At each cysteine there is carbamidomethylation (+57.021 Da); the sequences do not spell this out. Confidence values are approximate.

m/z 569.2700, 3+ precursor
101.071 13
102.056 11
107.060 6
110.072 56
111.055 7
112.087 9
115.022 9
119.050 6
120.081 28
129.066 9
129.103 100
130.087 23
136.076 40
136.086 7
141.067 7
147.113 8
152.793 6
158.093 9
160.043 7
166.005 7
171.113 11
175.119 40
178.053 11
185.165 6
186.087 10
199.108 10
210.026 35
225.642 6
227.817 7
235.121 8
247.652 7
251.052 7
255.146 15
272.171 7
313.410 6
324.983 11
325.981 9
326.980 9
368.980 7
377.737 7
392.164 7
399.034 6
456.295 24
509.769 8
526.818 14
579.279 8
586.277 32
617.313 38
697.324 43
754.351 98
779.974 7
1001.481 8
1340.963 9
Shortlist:
* TPNCSQYRLPGCPR, probability 0.99
Molecular formula: C70H112N24O22S2
Matched intensity: 41%
Cleavages seen: 7 of 13
Stretches of unproven order: T1-P2, S5-Q6, Y7-L9, P10-C12
Labelled peaks: imm(Q) = 101.071 | imm(R-NH3) = 112.087 | imm(Y) = 136.076 | y1-NH3 = 158.093 | a2 = 171.113 | y1 = 175.119 | b2 = 199.108 | y2-NH3 = 255.146 | y2 = 272.171 | y8(2+) = 509.769 | y5 = 586.277 | y10(2+) = 617.313 | y11(2+) = 697.324 | y12(2+) = 754.351

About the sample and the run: The biological material was derived from Homo sapiens. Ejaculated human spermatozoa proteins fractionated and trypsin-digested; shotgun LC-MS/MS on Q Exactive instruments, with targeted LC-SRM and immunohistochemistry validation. For digestion, trypsin was used. The technique used to fragment the peptides was HCD.